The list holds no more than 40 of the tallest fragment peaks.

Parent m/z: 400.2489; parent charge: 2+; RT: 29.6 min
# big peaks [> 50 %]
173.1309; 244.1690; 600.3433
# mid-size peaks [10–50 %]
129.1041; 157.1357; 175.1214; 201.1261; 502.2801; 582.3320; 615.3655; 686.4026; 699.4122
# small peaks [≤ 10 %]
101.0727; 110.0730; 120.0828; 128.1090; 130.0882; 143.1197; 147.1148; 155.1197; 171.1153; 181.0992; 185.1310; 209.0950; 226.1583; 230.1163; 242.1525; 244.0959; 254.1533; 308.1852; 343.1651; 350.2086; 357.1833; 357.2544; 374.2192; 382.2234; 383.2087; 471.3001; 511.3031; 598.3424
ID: LAIQQAR (0.99)
Modifications: none
Formula: C34H62N12O10
Monoisotopic mass: 798.4712 Da
Matched intensity: 23%
Bond coverage: 5 of 6
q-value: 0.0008
Residues whose order the peaks leave open: Q5-A6
Peak annotations: 101.07 imm(Q), 157.14 a2, 175.12 y1, 185.13 b2, 308.19 y5^2, 374.22 y3, 502.28 y4, 598.34 y5-NH3, 615.37 y5, 686.40 y6
Another precursor seems to contribute: TVENLPK, charge 2, m/z 400.74; its peaks: 147.11 y1, 201.13 b2, 244.17 y2, 357.25 y3, 471.30 y4, 600.34 y5, 699.41 y6

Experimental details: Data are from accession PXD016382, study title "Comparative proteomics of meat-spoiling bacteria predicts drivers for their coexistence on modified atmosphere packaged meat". enzyme=trypsin. Instrument: Q Exactive HF-X (fragmentation by HCD).